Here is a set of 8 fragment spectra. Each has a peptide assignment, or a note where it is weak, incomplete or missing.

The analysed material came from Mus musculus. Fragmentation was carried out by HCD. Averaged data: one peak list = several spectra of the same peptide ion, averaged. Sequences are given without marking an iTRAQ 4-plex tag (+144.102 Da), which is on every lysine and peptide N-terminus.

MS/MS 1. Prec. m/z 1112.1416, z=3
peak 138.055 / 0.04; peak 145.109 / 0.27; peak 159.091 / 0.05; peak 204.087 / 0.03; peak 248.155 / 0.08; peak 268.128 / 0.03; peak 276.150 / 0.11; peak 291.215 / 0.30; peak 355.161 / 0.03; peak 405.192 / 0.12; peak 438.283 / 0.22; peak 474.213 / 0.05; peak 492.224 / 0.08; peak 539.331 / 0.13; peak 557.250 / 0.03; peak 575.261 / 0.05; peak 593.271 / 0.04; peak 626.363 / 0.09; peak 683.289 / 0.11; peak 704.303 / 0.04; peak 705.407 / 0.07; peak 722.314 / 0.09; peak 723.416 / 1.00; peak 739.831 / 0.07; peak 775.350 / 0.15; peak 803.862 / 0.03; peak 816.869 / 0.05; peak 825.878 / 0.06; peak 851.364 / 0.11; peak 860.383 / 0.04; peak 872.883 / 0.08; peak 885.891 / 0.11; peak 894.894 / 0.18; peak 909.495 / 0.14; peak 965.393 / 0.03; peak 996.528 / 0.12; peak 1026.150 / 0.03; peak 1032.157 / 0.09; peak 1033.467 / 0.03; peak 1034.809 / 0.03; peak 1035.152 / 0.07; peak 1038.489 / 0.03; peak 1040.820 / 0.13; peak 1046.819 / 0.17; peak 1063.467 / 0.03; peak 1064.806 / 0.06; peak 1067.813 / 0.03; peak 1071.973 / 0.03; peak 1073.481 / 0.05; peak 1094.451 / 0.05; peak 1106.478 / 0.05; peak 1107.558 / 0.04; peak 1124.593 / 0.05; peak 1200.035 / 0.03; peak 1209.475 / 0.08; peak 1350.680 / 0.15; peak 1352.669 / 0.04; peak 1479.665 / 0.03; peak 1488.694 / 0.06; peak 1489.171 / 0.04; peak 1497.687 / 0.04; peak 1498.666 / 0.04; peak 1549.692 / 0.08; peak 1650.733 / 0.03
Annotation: 145.109 tag ion; 159.091 imm W; 248.155 a1; 276.150 b1; 291.215 y1; 355.161 int(PEQ); 405.192 b2; 438.283 y2; 474.213 b3-H2O; 492.224 b3; 539.331 y3; 575.261 b4-H2O; 593.271 b4; 626.363 y4; 683.289 b10²⁺; 704.303 b5-H2O; 705.407 y5-H2O; 722.314 b5; 723.416 y5; 739.831 b11²⁺; 775.350 b12²⁺; 816.869 b13-H2O²⁺; 825.878 b13²⁺; 851.364 b6; 860.383 b14-H3PO4²⁺; 909.495 y6; 965.393 b7; 996.528 y7; 1094.451 b8; 1107.558 y8-NH3; 1124.593 y8; 1209.475 b9; 1350.680 y10; 1549.692 b12; 1650.733 b13
Top hit: MESTEENEDRLATS(ph)S(ph)PEQSWPSTFK (prob. 85%); MESTEENEDRLAT(ph)SS(ph)PEQSWPSTFK (prob. 15%)
PTMs: phosphorylation on S14 and phosphorylation on S15; Explained intensity: 72%; Bonds covered: 22 of 24; Species: Mus musculus

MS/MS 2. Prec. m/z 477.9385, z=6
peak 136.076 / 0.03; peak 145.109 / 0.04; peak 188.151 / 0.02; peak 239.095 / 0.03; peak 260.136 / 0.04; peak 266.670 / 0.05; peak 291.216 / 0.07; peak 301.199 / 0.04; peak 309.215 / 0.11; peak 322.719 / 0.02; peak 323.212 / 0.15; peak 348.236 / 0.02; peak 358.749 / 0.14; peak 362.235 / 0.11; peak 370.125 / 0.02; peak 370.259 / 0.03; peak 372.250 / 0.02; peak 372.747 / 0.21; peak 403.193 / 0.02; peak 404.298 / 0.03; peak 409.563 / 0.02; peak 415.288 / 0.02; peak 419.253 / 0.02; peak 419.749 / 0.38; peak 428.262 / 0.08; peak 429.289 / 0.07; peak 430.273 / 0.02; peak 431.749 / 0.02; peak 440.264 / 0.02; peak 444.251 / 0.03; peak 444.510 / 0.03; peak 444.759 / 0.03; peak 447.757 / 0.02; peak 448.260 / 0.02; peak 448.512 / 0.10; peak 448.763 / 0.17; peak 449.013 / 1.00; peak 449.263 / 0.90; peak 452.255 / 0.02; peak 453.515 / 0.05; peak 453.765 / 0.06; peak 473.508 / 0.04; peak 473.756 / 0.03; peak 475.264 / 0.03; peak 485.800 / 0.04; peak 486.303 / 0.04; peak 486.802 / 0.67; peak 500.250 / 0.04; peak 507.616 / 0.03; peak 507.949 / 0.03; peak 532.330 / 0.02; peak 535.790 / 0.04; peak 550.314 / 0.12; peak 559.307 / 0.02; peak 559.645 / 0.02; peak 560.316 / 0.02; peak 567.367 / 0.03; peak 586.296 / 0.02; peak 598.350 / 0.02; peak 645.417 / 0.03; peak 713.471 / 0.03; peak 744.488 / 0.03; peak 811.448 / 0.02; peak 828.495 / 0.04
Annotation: 136.076 imm Y; 145.109 tag ion; 260.136 b1; 266.670 b2²⁺; 291.216 y1; 323.212 b3²⁺; 362.235 y4²⁺; 372.747 b4²⁺; 404.298 y2; 419.749 y5²⁺; 429.289 b5²⁺; 452.255 y8³⁺; 486.802 b6²⁺; 532.330 b2; 567.367 y3; 645.417 b3; 744.488 b4
Top hit: DKLVLDPKS(ph)KEDDRYLK (prob. 99%)
PTMs: phosphorylation on S9; Explained intensity: 35%; Bonds covered: 12 of 16; Species: Mus musculus

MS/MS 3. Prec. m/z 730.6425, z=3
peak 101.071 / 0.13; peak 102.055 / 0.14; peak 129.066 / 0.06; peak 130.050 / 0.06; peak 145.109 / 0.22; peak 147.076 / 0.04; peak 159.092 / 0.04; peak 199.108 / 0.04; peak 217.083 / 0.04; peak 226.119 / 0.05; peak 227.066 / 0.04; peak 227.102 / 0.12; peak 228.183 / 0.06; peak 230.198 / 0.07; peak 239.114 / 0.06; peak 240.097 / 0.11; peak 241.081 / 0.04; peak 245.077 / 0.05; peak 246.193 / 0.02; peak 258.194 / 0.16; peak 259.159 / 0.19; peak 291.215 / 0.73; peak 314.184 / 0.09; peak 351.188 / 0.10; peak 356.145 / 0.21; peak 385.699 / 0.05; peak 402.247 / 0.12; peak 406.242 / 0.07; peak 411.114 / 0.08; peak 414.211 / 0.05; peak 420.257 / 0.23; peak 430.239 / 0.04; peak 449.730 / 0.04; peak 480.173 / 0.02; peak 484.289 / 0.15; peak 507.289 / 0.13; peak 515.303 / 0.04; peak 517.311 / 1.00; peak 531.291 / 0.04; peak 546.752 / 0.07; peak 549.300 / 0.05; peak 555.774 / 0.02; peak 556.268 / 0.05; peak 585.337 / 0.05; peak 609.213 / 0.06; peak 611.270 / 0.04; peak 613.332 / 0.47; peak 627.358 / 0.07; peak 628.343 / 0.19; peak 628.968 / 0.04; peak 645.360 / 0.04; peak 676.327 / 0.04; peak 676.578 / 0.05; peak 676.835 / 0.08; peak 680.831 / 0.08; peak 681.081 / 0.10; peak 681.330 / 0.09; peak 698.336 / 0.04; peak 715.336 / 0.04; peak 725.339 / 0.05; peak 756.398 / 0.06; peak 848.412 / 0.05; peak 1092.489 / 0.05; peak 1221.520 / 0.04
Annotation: 101.071 imm Q; 102.055 imm E; 145.109 tag ion; 199.108 int(PE-CO); 217.083 int(ED-CO); 226.119 int(QP); 227.066 int(ED-H2O); 227.102 int(PE); 230.198 a1; 245.077 int(ED); 258.194 b1; 259.159 y3²⁺; 291.215 y1; 314.184 y4-H2O²⁺; 356.145 int(PEE); 402.247 y2-H2O; 420.257 y2; 484.289 b3; 517.311 y3; 585.337 a4; 613.332 b4; 627.358 y4-H2O; 628.343 y4-NH3; 756.398 y5-NH3
Top hit: LPEEPS(ph)S(ph)EDEQQPEK (prob. 99%)
PTMs: phosphorylation on S6 and phosphorylation on S7; Explained intensity: 67%; Bonds covered: 6 of 14; Species: Mus musculus

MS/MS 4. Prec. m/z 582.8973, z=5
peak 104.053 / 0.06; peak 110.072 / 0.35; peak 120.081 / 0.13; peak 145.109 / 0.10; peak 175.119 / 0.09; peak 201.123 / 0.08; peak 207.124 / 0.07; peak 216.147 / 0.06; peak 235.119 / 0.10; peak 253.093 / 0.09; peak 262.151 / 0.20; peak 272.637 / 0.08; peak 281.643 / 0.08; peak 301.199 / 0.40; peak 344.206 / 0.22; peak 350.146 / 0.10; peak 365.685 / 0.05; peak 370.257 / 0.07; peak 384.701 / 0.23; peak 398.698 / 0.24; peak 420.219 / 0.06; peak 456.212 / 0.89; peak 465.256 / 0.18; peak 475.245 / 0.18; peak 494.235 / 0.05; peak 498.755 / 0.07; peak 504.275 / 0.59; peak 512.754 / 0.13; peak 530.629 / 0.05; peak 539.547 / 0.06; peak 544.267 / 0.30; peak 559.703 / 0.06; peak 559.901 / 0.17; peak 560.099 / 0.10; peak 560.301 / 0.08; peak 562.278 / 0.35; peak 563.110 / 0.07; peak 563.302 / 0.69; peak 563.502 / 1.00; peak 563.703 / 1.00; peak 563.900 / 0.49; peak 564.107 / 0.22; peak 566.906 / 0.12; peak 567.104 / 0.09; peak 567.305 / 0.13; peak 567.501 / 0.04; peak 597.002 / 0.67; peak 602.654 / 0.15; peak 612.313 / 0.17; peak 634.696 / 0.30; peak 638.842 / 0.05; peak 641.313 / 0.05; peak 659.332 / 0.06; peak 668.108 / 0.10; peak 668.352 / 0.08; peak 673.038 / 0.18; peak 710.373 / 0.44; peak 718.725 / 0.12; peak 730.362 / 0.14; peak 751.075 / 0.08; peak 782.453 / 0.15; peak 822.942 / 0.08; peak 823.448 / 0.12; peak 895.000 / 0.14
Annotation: 104.053 imm M; 110.072 imm H; 120.081 imm F; 145.109 tag ion; 175.119 y1; 201.123 int(VT); 207.124 int(PH-CO); 216.147 b1; 235.119 int(PH); 253.093 int(HD); 262.151 y2; 344.206 b2; 350.146 int(PHD); 370.257 int(PK); 398.698 b6²⁺; 456.212 b7²⁺; 465.256 b10³⁺; 475.245 b3; 494.235 y4-H3PO4; 504.275 y8-H3PO4²⁺; 512.754 b8²⁺; 530.629 b12³⁺; 544.267 b4-H2O; 562.278 b4; 563.302 prec-H3PO4⁵⁺; 563.502 prec-H3PO4⁵⁺ isotope; 563.703 prec-H3PO4⁵⁺ 2nd isotope; 563.900 prec-H3PO4⁵⁺ 3rd isotope; 602.654 b14³⁺; 612.313 y10-H3PO4²⁺; 659.332 b5; 710.373 y12-H3PO4²⁺; 782.453 int(PKPVTD); 895.000 y14-H3PO4²⁺
Top hit: AQMSPHDIPKPVTDFLPRYS(ph)SR (prob. 85%); AQMSPHDIPKPVTDFLPRYSS(ph)R (prob. 10%)
PTMs: phosphorylation on S20; Explained intensity: 69%; Bonds covered: 13 of 21; Species: Mus musculus

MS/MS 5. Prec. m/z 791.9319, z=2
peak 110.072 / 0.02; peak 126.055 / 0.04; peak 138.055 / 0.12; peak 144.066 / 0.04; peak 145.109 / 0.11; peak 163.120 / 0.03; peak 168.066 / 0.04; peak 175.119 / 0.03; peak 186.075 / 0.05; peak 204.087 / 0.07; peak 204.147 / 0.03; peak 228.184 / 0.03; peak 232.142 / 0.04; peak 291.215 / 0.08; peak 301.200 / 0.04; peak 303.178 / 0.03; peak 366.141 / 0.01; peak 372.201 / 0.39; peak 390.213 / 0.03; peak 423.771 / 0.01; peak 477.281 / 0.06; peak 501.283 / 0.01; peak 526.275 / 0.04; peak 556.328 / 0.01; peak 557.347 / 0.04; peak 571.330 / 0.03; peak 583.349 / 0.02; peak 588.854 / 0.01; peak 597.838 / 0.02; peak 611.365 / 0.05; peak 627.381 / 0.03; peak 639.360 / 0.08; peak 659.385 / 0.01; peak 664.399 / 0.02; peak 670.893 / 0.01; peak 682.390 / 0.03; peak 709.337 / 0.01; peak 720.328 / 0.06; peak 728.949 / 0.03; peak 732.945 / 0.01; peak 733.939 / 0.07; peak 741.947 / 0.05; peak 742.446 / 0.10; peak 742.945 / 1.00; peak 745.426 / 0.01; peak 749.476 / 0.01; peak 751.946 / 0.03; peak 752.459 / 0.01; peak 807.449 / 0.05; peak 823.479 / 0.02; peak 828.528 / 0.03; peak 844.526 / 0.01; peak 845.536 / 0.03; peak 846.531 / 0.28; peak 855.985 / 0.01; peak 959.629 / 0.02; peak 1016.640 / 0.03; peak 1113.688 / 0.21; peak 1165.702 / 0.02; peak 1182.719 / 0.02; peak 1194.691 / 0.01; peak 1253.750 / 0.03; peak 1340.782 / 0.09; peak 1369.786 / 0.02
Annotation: 145.109 tag ion; 204.147 a1; 232.142 b1; 291.215 y1; 303.178 b2; 372.201 b3-H3PO4; 423.771 y5²⁺; 477.281 y3; 526.275 b5-H3PO4; 556.328 int(PKGE); 557.347 y8²⁺; 597.838 b10-H3PO4²⁺; 627.381 y10-H3PO4²⁺; 639.360 b6-H3PO4; 742.945 prec-H3PO4²⁺; 749.476 y4; 828.528 y5-H2O; 846.531 y5; 1016.640 y7; 1113.688 y8; 1182.719 y9-H3PO4; 1194.691 b10-H3PO4; 1253.750 y10-H3PO4
Top hit: SAS(ph)PGLPKGEK (prob. 99%)
PTMs: phosphorylation on S3; Explained intensity: 65%; Bonds covered: 8 of 10; Species: Mus musculus

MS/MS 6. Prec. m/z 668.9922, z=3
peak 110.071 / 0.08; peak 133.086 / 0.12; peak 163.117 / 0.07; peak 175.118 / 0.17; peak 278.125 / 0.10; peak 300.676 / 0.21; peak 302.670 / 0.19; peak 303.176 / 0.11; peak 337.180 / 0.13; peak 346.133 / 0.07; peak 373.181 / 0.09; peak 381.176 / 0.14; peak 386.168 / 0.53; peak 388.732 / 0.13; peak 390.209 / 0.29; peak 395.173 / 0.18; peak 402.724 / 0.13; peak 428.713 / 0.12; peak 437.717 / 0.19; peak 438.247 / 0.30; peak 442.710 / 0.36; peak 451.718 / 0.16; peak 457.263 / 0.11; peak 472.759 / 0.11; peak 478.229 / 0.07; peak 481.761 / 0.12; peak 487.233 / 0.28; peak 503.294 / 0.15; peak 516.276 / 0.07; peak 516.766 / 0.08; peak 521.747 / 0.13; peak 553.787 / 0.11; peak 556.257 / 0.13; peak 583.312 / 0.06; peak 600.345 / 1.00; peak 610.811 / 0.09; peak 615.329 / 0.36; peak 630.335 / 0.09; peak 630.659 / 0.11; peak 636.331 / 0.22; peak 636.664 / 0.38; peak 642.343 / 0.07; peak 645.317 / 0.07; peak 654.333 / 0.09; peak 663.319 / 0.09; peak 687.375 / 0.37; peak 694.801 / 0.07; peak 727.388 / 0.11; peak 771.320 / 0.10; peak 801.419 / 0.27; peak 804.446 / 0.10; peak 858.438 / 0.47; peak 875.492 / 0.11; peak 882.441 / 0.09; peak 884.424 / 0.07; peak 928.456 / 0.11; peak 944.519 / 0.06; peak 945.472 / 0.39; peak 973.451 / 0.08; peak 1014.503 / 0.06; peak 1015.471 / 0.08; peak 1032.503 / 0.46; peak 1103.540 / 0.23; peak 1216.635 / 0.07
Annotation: 175.118 y1; 278.125 b3²⁺; 300.676 y5²⁺; 302.670 b4-H3PO4²⁺; 303.176 y2; 346.133 int(SSGN); 373.181 y3-NH3; 386.168 b5-H2O²⁺; 390.209 y3; 395.173 b5²⁺; 402.724 b6-H3PO4²⁺; 438.247 b7-H3PO4²⁺; 442.710 b6-H2O²⁺; 451.718 b6²⁺; 457.263 b3-H3PO4; 478.229 b7-H2O²⁺; 481.761 b8-H3PO4²⁺; 487.233 b7²⁺; 503.294 y4; 521.747 b8-H2O²⁺; 553.787 b10-H3PO4²⁺; 600.345 y5; 610.811 b11-H3PO4²⁺; 636.331 prec-H3PO4³⁺; 636.664 prec-H3PO4³⁺ isotope; 663.319 prec-NH3³⁺; 687.375 y6; 694.801 b12-NH3²⁺; 801.419 y7; 804.446 b6-H3PO4; 858.438 y8; 945.472 y9; 973.451 b7; 1015.471 y10-NH3; 1032.503 y10; 1103.540 y11; 1216.635 y12
Top hit: S(ph)RSFSLASSGNSPISQR (prob. 75%); SRS(ph)FSLASSGNSPISQR (prob. 25%)
Species: Mus musculus

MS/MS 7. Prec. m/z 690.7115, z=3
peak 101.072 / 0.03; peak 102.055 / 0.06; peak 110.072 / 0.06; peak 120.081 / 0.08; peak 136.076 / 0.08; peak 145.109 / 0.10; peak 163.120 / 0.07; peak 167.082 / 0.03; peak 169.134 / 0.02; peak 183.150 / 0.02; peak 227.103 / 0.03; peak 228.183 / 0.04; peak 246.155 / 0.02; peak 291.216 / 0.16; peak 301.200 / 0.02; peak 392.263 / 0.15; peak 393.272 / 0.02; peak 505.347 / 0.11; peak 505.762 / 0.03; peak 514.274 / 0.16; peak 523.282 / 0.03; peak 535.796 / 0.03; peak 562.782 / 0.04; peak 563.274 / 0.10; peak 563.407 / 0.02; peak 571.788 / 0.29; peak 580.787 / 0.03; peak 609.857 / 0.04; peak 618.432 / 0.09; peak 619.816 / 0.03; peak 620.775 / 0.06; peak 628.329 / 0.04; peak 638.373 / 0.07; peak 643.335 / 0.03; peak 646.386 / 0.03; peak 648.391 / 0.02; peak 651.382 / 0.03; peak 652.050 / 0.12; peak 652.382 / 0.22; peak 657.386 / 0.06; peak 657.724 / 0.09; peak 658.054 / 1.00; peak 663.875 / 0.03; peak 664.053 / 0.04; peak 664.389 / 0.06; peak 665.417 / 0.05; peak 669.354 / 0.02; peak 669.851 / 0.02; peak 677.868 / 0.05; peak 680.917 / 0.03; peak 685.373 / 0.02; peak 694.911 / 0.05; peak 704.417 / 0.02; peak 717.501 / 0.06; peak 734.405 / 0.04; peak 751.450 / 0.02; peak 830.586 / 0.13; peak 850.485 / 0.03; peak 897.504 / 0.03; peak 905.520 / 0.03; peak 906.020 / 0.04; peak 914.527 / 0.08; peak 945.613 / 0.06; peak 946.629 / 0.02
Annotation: 145.109 tag ion; 291.216 y1; 392.263 y2; 393.272 y2 isotope; 505.347 y3; 514.274 b8-H3PO4²⁺; 571.788 b9-H3PO4²⁺; 618.432 y4; 620.775 b9²⁺; 628.329 b10-H3PO4²⁺; 643.335 b5-H3PO4; 658.054 prec-H3PO4³⁺; 665.417 y10²⁺; 677.868 b11-H3PO4²⁺; 717.501 y5; 734.405 b12-H3PO4²⁺; 830.586 y6; 945.613 y7; 946.629 y7 isotope
Top hit: S(ph)ASRDRLDDIVILTK (prob. 70%); SAS(ph)RDRLDDIVILTK (prob. 30%)
Species: Mus musculus

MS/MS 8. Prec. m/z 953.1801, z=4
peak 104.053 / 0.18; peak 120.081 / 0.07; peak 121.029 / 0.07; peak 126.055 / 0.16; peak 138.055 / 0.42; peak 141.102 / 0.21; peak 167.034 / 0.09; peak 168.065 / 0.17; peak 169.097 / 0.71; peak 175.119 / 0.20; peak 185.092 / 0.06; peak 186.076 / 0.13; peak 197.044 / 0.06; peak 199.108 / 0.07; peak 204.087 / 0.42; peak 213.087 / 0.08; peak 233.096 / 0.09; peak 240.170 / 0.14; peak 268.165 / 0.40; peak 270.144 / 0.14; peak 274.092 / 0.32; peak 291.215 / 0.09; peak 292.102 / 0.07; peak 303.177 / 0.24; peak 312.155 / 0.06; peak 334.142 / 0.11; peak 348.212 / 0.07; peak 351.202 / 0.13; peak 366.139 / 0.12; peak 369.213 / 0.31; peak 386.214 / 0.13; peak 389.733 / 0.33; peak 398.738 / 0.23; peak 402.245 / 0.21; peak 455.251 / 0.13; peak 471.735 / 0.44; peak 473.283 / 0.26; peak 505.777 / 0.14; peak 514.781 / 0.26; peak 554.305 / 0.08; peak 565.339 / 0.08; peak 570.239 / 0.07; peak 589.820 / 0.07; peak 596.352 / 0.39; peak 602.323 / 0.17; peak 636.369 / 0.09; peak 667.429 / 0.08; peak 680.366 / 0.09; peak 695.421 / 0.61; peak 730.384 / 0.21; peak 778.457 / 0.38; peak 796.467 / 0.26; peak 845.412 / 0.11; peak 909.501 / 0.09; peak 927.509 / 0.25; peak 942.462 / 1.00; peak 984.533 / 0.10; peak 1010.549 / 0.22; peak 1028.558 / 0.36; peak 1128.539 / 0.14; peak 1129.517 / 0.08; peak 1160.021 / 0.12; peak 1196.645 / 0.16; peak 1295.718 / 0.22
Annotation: 104.053 imm M; 141.102 int(PA-CO); 169.097 int(PA); 175.119 y1; 185.092 int(PS); 199.108 int(TP); 213.087 int(PD); 233.096 int(TM); 268.165 int(PAV); 270.144 int(TPA); 303.177 y2; 312.155 int(PVD); 334.142 int(TMT); 369.213 int(TPAV); 386.214 b3; 402.245 y3; 471.735 y8²⁺; 473.283 y4; 570.239 int(PVDEE); 596.352 b5; 602.323 y5; 667.429 a6; 695.421 b6; 730.384 y6; 778.457 b7-H2O; 796.467 b7; 845.412 y7; 909.501 b8-H2O; 927.509 b8; 942.462 y8; 1010.549 b9-H2O; 1028.558 b9; 1196.645 b11; 1295.718 b12
Top hit: GPSPLVTMTPAVPAVT(ph)PVDEES(ph)SDGEPDQEAVQR (prob. 35%); GPSPLVTMTPAVPAVT(ph)PVDEESS(ph)DGEPDQEAVQR (prob. 35%); GPSPLVTMTPAVPAVTPVDEES(ph)S(ph)DGEPDQEAVQR (prob. 25%)
Species: Mus musculus